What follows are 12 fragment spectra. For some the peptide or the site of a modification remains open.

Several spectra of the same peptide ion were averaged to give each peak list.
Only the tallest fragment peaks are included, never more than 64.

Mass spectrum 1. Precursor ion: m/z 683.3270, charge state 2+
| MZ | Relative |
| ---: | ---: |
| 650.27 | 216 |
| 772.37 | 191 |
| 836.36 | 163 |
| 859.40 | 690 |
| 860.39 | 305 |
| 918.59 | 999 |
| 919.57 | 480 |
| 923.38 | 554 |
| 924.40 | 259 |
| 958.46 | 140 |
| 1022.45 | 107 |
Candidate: DDLVSWLQM(ox)SR
Match confidence: 0.90
Modifications: oxidation on M9
Identified fragments:
m/z 650.27: y5
m/z 836.36: y6
m/z 923.38: y7
m/z 1022.45: y8
m/z 924.40: y7 iso1

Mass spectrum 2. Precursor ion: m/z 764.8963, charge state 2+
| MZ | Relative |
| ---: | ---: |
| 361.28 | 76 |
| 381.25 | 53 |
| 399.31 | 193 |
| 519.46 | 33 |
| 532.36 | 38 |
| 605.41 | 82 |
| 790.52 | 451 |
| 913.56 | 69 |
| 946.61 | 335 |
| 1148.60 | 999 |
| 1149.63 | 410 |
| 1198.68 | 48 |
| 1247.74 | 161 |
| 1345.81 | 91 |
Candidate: AIPVSDGVSVGDAVDK
Match confidence: 0.90
Modifications: none
Identified fragments:
m/z 361.28: y3
m/z 790.52: y8
m/z 946.61: y10
m/z 1148.60: y12
m/z 1247.74: y13
m/z 381.25: b4
m/z 1149.63: y12 iso1

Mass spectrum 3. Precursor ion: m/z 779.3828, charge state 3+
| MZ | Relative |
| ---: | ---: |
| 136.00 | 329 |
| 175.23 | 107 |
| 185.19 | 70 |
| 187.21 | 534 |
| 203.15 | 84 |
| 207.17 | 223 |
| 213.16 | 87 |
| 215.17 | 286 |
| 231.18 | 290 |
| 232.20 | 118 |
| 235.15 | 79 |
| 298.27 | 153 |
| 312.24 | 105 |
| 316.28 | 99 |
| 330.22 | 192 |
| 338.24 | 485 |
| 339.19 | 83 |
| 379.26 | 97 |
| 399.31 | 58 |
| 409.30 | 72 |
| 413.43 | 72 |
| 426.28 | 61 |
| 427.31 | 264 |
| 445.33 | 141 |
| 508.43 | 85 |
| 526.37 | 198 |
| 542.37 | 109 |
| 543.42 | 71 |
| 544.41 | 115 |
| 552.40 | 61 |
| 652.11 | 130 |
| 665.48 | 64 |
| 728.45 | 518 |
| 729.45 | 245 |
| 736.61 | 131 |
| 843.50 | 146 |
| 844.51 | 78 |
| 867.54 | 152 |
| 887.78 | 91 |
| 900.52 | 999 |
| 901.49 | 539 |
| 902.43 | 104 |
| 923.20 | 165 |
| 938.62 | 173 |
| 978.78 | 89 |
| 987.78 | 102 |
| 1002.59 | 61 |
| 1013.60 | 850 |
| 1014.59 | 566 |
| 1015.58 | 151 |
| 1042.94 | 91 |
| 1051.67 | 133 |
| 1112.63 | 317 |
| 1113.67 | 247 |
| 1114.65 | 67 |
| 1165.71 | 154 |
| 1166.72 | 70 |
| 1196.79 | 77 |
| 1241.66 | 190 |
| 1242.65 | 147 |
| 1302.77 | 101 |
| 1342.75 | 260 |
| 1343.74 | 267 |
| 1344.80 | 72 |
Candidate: AYQEADVSGLHNLAMAIVDYR
Match confidence: 0.99
Modifications: none
Identified fragments:
m/z 175.23: y1
m/z 338.24: y2
m/z 552.40: y4
m/z 665.48: y5
m/z 736.61: y6
m/z 867.54: y7
m/z 938.62: y8
m/z 526.37: y9++
m/z 1165.71: y10
m/z 1302.77: y11
m/z 652.11: y11++
m/z 887.78: y16++
m/z 923.20: y17++
m/z 987.78: y18++
m/z 235.15: b2
m/z 978.78: y18-H2O++
m/z 207.17: a2
m/z 1051.67: y9 or y19++
m/z 136.00: immonium Y
m/z 1166.72: y10 iso1

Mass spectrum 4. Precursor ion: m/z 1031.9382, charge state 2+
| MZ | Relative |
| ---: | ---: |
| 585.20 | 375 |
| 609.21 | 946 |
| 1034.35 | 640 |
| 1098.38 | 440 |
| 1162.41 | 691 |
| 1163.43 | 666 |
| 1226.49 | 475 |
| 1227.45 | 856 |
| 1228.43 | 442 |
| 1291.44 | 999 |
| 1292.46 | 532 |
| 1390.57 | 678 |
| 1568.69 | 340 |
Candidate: DTTLNGAVEQM(ox)YN(deam)EM(ox)ASR
Match confidence: 0.85
Modifications: oxidation on M11, deamidation on N13 and oxidation on M15
Identified fragments:
m/z 609.21: y5
m/z 1034.35: y8
m/z 1162.41: y9
m/z 1291.44: y10
m/z 1390.57: y11
m/z 585.20: b6-NH3
m/z 1292.46: y10 iso1

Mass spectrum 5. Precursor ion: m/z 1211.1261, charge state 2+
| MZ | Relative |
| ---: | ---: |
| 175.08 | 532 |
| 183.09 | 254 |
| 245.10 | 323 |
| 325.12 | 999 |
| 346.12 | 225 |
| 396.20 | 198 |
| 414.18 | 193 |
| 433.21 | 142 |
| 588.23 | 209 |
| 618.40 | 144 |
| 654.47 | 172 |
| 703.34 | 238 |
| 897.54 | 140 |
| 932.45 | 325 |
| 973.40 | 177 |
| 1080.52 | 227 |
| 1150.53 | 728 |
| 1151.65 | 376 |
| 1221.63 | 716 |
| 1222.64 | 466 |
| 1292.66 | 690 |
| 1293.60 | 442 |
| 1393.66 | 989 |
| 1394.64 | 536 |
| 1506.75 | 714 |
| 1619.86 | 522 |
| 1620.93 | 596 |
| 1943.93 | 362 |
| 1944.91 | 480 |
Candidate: AATSFPQVLLTAAAFDDDLWLR
Match confidence: 0.90
Modifications: none
Identified fragments:
m/z 175.08: y1
m/z 932.45: y7
m/z 1150.53: y9
m/z 1221.63: y10
m/z 1292.66: y11
m/z 1393.66: y12
m/z 1506.75: y13
m/z 1619.86: y14
m/z 1943.93: y17
m/z 703.34: b7
m/z 1080.52: y19-H2O++
m/z 897.54: b9-H2O
m/z 1151.65: y9 iso1
m/z 1222.64: y10 iso1
m/z 1293.60: y11 iso1
m/z 1394.64: y12 iso1
m/z 1620.93: y14 iso1
m/z 1944.91: y17 iso1

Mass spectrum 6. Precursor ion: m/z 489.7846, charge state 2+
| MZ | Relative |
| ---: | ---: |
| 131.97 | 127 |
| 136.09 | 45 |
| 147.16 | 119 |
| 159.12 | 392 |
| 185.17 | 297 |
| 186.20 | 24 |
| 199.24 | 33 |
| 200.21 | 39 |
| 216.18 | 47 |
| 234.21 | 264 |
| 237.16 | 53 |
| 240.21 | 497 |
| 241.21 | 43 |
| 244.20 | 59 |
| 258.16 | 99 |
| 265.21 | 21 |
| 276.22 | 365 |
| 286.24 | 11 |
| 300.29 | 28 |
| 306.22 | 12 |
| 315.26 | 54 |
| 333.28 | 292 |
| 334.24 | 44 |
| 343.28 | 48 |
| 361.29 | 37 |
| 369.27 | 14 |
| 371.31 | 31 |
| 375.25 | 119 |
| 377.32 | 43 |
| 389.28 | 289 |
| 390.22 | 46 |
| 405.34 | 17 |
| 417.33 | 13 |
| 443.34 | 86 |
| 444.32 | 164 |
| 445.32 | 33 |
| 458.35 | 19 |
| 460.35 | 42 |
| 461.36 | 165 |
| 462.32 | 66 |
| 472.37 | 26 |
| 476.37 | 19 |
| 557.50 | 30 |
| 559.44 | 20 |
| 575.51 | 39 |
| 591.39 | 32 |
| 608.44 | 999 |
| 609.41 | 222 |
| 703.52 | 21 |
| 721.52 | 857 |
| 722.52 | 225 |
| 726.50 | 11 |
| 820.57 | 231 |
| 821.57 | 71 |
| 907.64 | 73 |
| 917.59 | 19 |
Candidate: ASVIFQVSK
Match confidence: 0.99
Modifications: none
Identified fragments:
m/z 147.16: y1
m/z 234.21: y2
m/z 333.28: y3
m/z 461.36: y4
m/z 608.44: y5
m/z 721.52: y6
m/z 361.29: y6++
m/z 820.57: y7
m/z 907.64: y8
m/z 159.12: b2
m/z 258.16: b3
m/z 371.31: b4
m/z 216.18: y2-H2O
m/z 315.26: y3-H2O
m/z 443.34: y4-H2O
m/z 444.32: y4-NH3
m/z 591.39: y5-NH3
m/z 703.52: y6-H2O
m/z 240.21: b3-H2O
m/z 343.28: a4
m/z 445.32: y4-NH3 iso1
m/z 462.32: y4 iso1
m/z 609.41: y5 iso1
m/z 722.52: y6 iso1
m/z 821.57: y7 iso1

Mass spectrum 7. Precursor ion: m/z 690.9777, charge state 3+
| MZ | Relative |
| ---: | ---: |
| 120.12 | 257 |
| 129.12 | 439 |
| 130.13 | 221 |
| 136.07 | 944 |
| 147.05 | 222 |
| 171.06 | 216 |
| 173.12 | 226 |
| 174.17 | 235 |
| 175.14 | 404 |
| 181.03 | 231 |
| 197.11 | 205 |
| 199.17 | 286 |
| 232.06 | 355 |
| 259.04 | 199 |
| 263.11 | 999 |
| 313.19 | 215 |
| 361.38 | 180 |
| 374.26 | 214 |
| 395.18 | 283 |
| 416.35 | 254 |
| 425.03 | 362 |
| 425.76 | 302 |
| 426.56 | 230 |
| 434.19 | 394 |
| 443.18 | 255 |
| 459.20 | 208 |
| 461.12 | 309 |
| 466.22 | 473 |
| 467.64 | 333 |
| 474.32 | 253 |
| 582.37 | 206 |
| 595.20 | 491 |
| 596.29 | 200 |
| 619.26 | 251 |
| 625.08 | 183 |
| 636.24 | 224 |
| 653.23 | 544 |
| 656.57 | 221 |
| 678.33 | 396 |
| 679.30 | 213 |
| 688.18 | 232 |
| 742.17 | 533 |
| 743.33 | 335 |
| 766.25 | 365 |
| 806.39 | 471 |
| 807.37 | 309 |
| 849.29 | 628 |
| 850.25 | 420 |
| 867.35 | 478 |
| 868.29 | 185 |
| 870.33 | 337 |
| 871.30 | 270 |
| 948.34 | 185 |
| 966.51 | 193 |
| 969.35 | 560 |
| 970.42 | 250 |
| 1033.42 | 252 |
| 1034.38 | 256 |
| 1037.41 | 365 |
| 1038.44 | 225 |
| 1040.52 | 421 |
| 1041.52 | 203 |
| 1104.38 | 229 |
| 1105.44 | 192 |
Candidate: AGDHSNALTVAYQ(deam)M(ox)EAYGR
Match confidence: 0.99
Modifications: deamidation on Q13 and oxidation on M14
Identified fragments:
m/z 175.14: y1
m/z 232.06: y2
m/z 395.18: y3
m/z 466.22: y4
m/z 595.20: y5
m/z 742.17: y6
m/z 871.30: y7
m/z 1034.38: y8
m/z 129.12: b2
m/z 766.25: b8
m/z 867.35: b9
m/z 434.19: b9++
m/z 966.51: b10
m/z 1037.41: b11
m/z 636.24: b7-NH3
m/z 653.23: b7 or y11++
m/z 136.07: immonium Y
m/z 596.29: y5 iso1
m/z 743.33: y6 iso1
m/z 868.29: b9 iso1
m/z 1038.44: b11 iso1

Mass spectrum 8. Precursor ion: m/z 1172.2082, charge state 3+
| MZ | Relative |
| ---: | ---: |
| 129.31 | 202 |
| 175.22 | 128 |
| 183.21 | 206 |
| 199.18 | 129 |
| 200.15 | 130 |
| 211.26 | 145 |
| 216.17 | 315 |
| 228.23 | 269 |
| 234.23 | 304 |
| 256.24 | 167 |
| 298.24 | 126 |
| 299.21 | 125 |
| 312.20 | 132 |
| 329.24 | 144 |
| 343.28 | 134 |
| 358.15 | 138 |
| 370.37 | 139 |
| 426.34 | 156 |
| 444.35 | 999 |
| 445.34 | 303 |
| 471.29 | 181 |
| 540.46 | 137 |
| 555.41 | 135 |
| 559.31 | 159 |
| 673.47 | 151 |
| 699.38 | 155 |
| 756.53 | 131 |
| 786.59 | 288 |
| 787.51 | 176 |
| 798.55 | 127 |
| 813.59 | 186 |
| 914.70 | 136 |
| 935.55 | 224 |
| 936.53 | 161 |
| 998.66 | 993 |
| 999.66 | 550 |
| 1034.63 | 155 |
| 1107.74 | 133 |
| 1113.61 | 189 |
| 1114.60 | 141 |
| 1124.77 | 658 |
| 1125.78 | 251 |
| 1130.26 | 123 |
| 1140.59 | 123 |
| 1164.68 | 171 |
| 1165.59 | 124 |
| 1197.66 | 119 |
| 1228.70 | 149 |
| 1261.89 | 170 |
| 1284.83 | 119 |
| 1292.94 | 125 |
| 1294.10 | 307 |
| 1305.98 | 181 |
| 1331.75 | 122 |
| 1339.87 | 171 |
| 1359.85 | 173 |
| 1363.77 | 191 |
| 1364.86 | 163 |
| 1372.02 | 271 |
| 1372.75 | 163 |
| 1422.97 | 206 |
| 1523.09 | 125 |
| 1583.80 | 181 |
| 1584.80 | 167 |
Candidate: AAINTSNTGVEEAM(ox)NWLLSHMDDPDINDPISK
Match confidence: 0.85
Next best: AAINTSNTGVEEAMNW(ox)LLSHMDDPDINDPISK [0.10]
Too few site-determining ions to place the modification firmly.
Modifications: oxidation on M14
Identified fragments (top candidate):
m/z 234.23: y2
m/z 444.35: y4
m/z 559.31: y5
m/z 673.47: y6
m/z 786.59: y7
m/z 1113.61: y10
m/z 1228.70: y11
m/z 1583.80: y14
m/z 1164.68: y20++
m/z 1372.02: y24++
m/z 1523.09: y27++
m/z 256.24: b3
m/z 370.37: b4
m/z 471.29: b5
m/z 216.17: y2-H2O
m/z 426.34: y4-H2O
m/z 1284.83: y22-H2O++
m/z 228.23: a3
m/z 998.66: y9 or y17++
m/z 445.34: y4 iso1
m/z 787.51: y7 iso1
m/z 1114.60: y10 iso1

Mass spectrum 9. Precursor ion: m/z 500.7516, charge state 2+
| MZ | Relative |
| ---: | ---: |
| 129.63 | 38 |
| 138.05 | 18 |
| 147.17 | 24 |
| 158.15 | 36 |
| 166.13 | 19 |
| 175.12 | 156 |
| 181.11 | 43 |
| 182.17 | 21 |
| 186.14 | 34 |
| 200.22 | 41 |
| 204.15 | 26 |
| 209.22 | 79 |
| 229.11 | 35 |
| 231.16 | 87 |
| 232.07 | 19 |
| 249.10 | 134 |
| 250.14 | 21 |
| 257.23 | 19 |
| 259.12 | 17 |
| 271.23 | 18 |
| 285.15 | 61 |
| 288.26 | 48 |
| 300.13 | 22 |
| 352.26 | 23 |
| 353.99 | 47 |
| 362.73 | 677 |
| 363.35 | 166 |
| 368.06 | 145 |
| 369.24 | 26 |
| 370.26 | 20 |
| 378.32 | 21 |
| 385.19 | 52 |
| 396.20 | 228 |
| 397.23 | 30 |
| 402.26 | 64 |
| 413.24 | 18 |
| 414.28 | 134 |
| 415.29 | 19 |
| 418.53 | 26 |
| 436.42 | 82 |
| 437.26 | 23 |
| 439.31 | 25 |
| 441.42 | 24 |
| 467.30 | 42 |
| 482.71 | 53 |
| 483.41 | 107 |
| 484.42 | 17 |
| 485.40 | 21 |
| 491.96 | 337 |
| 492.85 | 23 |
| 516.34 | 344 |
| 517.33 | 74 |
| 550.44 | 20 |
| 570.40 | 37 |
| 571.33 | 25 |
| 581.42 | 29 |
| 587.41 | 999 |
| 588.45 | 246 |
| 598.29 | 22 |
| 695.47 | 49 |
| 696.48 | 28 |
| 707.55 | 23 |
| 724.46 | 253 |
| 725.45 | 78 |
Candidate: EFHANNIR
Match confidence: 0.99
Modifications: none
Identified fragments:
m/z 175.12: y1
m/z 288.26: y2
m/z 402.26: y3
m/z 516.34: y4
m/z 587.41: y5
m/z 724.46: y6
m/z 362.73: y6++
m/z 436.42: y7++
m/z 414.28: b3
m/z 485.40: b4
m/z 158.15: y1-NH3
m/z 570.40: y5-NH3
m/z 259.12: b2-H2O
m/z 396.20: b3-H2O
m/z 467.30: b4-H2O
m/z 249.10: a2
m/z 491.96: prec-H2O++
m/z 415.29: b3 iso1
m/z 517.33: y4 iso1
m/z 588.45: y5 iso1
m/z 725.45: y6 iso1

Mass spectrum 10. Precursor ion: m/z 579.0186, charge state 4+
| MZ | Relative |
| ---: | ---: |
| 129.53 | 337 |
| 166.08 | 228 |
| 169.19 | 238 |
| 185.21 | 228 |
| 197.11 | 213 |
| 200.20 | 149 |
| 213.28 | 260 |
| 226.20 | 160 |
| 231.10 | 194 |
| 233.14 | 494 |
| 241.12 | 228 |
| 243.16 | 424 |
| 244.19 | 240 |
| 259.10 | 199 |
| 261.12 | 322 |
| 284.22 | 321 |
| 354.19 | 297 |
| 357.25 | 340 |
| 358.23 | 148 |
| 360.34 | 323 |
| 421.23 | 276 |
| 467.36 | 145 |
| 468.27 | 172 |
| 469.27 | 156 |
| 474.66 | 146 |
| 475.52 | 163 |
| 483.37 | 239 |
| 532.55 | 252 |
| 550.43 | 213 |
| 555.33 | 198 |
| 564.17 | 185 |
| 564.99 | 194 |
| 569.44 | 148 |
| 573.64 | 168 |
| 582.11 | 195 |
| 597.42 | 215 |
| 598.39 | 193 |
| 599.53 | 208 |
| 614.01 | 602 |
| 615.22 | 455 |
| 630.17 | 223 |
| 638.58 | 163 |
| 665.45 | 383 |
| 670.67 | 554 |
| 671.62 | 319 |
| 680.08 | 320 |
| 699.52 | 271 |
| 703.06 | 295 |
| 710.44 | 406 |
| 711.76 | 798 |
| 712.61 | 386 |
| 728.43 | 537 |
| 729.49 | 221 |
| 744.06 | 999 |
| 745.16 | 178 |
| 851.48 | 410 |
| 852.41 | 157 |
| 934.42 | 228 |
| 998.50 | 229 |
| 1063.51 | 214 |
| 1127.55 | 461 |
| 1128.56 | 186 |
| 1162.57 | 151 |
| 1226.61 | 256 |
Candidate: EELENLVM(ox)LVEM(ox)WDEHHK
Match confidence: 0.95
Modifications: oxidation on M8 and oxidation on M12
Protein match: Acyclic sesquiterpene synthase (TPS1, Q84ZW8)
Taxon: Zea mays
Identified fragments:
m/z 284.22: y2
m/z 421.23: y3
m/z 550.43: y4
m/z 665.45: y5
m/z 851.48: y6
m/z 998.50: y7
m/z 1127.55: y8
m/z 1226.61: y9
m/z 614.01: y9++
m/z 670.67: y10++
m/z 744.06: y11++
m/z 259.10: b2
m/z 728.43: b6
m/z 241.12: b2-H2O
m/z 354.19: b3-H2O
m/z 483.37: b4-H2O
m/z 597.42: b5-H2O
m/z 710.44: b6-H2O
m/z 231.10: a2
m/z 729.49: b6 iso1
m/z 852.41: y6 iso1
m/z 1128.56: y8 iso1

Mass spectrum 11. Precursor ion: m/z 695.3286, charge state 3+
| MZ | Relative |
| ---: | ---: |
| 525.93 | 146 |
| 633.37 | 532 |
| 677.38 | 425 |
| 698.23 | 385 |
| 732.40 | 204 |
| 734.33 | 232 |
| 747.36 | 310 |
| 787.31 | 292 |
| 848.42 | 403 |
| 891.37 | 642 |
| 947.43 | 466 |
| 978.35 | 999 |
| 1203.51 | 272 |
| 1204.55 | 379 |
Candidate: AAANTYC(cam)QLLSSQSDNNVK
Match confidence: 0.60
Identified fragments:
m/z 891.37: y8
m/z 978.35: y9
m/z 1204.55: y11
m/z 787.31: y7-NH3
m/z 734.33: b7-H2O

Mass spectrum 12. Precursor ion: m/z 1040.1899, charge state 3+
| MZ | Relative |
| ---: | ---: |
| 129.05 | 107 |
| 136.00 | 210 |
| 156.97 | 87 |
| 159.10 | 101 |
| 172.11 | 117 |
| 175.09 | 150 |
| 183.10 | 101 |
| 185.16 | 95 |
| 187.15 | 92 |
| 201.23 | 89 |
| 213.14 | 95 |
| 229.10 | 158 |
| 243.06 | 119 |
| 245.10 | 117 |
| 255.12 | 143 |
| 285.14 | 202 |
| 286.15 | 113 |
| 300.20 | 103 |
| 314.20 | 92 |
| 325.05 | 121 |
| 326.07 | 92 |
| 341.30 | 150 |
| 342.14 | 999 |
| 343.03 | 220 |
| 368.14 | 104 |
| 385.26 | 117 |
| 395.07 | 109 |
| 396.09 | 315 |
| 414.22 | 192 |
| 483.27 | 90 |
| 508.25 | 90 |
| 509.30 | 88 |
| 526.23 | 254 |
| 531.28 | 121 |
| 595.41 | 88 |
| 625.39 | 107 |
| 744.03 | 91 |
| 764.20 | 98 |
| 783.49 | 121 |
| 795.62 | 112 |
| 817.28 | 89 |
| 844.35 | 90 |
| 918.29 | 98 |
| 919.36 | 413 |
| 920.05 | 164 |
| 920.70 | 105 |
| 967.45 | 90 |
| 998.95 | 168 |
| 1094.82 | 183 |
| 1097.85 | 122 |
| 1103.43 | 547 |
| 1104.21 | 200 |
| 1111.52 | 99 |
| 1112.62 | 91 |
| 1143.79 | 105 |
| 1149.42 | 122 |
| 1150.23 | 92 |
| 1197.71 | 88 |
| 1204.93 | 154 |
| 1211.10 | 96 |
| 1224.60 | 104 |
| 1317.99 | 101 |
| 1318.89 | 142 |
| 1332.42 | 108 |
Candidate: AGNGAIVESDPLNWGAAAAELAGSHLDEVKR
Match confidence: 0.90
Modifications: none
Protein match: Phenylalanine/tyrosine ammonia-lyase (PAL1, Q8VXG7)
Taxon: Zea mays
Identified fragments:
m/z 175.09: y1
m/z 531.28: y4
m/z 1111.52: y10
m/z 1224.60: y11
m/z 1103.43: y21++
m/z 1317.99: y25++
m/z 129.05: b2
m/z 243.06: b3
m/z 300.20: b4
m/z 285.14: y2-H2O
m/z 385.26: y3-NH3
m/z 159.10: immonium W

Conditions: Source species: Zea mays. Fragmentation = HCD. Fragment masses are of low resolution, good to about 0.5 m/z.